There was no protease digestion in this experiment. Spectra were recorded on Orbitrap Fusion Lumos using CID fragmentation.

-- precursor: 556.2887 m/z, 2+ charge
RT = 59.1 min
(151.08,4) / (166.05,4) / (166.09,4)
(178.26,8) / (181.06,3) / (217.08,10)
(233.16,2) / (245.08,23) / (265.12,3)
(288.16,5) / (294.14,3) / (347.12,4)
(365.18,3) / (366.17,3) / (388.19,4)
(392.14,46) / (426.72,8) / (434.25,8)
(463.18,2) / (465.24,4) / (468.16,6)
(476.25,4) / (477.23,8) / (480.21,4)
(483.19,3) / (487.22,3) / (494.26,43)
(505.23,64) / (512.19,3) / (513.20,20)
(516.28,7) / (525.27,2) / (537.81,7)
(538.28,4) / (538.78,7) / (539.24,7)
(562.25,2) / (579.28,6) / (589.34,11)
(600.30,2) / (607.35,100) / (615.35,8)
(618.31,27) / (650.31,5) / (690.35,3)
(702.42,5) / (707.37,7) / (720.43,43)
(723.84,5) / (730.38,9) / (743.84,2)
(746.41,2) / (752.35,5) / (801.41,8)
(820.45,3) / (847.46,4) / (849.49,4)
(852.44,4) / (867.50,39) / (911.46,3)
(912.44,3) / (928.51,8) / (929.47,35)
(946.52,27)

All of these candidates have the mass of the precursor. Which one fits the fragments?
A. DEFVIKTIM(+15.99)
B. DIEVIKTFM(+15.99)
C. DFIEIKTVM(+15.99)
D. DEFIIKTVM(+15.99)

Result: D, DEFIIKTVM(+15.99). Count the b and y ions that match: 7 for A, 2 for B, 11 for C and 15 for D.

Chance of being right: 99%
Annotated peaks: 166.05: y1, 217.08: a2, 245.08: b2, 265.12: y2, 366.17: y3, 392.14: b3, 434.25: y7++, 476.25: y4-H2O, 477.23: y4-NH3, 487.22: b4-H2O, 494.26: y4, 505.23: b4, 589.34: y5-H2O, 600.30: b5-H2O, 607.35: y5, 618.31: b5, 702.42: y6-H2O, 720.43: y6, 746.41: b6, 847.46: b7, 849.49: y7-H2O, 867.50: y7, 928.51: b8-H2O, 946.52: b8